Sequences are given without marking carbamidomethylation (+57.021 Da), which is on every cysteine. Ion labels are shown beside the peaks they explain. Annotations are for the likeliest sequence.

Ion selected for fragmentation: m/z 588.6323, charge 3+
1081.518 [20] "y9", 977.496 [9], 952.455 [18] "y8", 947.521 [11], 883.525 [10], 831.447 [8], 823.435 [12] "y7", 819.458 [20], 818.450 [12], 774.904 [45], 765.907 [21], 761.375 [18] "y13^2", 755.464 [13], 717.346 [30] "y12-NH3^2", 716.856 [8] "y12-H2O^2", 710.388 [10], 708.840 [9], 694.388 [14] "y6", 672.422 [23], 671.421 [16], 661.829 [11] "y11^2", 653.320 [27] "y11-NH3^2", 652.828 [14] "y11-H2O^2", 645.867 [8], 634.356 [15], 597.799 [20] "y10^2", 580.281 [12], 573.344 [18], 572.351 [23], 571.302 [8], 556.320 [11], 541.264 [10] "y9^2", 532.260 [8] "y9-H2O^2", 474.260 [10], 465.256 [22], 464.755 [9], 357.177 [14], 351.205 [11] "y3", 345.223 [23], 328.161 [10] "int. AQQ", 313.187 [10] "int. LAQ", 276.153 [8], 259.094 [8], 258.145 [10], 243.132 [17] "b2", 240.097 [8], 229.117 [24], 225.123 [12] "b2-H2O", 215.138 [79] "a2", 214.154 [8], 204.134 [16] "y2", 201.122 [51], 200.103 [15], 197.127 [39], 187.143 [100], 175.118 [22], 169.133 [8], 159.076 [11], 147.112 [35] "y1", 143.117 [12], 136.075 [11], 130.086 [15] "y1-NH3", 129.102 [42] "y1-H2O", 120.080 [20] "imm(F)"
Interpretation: ELAQQIEEETNKFGK [very high, 99%]
Molecular formula: C76H122N20O28
Monoisotopic mass: 1762.8737 Da
Precursor error: +0.8 ppm
Intensity explained: 40%
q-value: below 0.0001
Protein match: Probable ATP-dependent RNA helicase DDX23 (ddx-23, Q95QN2)
Species: Caenorhabditis elegans
Neutral mass: 1762.875 Da

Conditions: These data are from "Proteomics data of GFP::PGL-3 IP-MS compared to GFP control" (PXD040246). Organism(s): Caenorhabditis elegans. Conditions of this sample: material: embryos; treatment: heat stress (26 °C); extract: GFP-Trap immunoprecipitation. Proteolysis was carried out with trypsin. The peptide ions were fragmented by HCD; the mass spectrometer was Orbitrap Exploris 480.